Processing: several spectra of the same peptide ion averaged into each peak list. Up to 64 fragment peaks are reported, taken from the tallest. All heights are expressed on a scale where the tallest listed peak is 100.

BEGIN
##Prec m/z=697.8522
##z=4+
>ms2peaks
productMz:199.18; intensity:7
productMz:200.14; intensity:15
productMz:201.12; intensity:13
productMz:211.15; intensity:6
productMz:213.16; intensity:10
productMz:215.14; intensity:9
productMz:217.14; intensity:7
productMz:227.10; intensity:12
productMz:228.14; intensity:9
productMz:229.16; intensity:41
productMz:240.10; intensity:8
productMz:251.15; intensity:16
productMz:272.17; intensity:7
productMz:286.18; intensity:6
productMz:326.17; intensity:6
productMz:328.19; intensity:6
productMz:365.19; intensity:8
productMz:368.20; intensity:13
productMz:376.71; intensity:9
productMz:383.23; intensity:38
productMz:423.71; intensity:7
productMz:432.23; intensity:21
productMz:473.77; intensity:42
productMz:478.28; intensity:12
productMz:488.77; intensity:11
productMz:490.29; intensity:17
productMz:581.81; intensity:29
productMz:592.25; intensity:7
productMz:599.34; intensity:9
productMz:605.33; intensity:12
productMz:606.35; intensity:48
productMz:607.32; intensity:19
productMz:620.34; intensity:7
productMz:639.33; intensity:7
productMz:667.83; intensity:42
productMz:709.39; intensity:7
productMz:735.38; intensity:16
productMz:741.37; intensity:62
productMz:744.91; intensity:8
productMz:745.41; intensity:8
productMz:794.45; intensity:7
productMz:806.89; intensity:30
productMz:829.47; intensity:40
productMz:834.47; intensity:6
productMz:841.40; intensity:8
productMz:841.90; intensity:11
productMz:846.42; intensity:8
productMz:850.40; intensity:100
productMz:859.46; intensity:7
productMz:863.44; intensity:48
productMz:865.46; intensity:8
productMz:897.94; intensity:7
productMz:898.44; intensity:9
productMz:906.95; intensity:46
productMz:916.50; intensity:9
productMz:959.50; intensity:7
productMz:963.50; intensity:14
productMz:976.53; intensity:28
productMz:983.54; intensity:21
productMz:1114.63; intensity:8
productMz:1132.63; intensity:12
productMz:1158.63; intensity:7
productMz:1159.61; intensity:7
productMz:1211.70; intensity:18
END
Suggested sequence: LHNIEQQLLSMFGDTDGKRDAMLR (99%)
Modifications: none
Theoretical neutral mass: 2787.3796 Da
Intensity explained: 62%
Bond coverage: 15 of 23
Protein match: Dye-decolorizing peroxidase YfeX (yfeX, P76536)
Residues: 255-278
Organism: Escherichia coli
Peak labels: 200.14 int. NI-CO | 201.12 int. LS | 228.14 int. NI | 251.15 b2+ | 365.19 b3+ | 368.20 b6++ | 423.71 b7-NH3++ | 432.23 b7++ | 473.77 y8++ | 478.28 b4+ | 488.77 b8++ | 490.29 y4+ | 581.81 y10++ | 607.32 b5+ | 639.33 y11++ | 667.83 y12++ | 735.38 b6+ | 741.37 y13++ | 806.89 y14++ | 841.40 y15-H2O++ | 841.90 y15-NH3++ | 846.42 b7-NH3+ | 850.40 y15++ | 863.44 b7+ | 897.94 y16-H2O++ | 898.44 y16-H2O++ M+1 | 906.95 y16++ | 959.50 b8-NH3+ | 963.50 y17++ | 976.53 b8+ | 1158.63 b10-H2O+ | 1159.61 b10-NH3+

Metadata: Source species: Escherichia coli. The fragmentation method was HCD.